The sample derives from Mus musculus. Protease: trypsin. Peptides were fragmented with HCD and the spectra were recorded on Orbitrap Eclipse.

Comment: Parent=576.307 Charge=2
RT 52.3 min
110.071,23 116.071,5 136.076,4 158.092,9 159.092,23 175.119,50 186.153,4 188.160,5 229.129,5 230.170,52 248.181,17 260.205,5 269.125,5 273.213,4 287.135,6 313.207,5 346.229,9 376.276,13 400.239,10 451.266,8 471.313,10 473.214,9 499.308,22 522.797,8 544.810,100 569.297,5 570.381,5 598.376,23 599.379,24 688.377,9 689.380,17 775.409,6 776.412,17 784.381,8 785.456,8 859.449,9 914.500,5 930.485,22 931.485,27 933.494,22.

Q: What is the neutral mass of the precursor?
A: Mass (neutral) 1150.599 Da, computed as (m/z − 1.00728) × 2.

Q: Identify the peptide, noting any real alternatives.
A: (tmt)-M(ox)SVVWER, probability 0.99

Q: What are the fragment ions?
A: y1 +R (175.119), y5 (688.377), y6 +S (775.409), y1-17 (158.092), y2-17 (287.135), y3-17 (473.214), b2-64 (400.239), b3-64 (499.308), b4-64 (598.376), imm W (159.092), intact tag (230.170)

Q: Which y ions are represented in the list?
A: y1, y5 and y6.